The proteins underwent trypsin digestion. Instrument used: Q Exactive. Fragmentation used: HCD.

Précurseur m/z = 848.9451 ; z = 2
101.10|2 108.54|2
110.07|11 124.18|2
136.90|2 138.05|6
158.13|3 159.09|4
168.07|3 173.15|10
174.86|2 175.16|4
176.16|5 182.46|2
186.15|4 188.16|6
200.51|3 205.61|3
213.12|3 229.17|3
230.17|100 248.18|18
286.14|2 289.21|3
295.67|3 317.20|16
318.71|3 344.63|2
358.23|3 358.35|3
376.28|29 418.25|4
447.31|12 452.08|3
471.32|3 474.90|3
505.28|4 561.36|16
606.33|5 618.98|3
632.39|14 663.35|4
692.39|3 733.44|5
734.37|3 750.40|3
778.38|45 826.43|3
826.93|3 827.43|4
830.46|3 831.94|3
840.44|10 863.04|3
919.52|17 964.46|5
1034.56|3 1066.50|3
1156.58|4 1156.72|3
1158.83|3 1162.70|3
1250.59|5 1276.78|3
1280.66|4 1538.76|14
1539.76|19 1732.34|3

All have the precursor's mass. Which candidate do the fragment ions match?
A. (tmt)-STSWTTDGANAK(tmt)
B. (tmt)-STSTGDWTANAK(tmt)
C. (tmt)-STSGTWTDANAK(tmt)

Result: B, (tmt)-STSTGDWTANAK(tmt). Compare the matched b and y ions: 8 for A, 14 for B and 10 for C.

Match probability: 0.99
Annotation:
159.09,immonium W
230.17,whole tag
289.21,a1
317.20,b1
376.28,y1
418.25,b2
447.31,y2
505.28,b3
561.36,y3
606.33,b4
632.39,y4
663.35,b5
733.44,y5
778.38,b6
840.44,parent-NH3 2+
919.52,y6
964.46,b7
1250.59,b10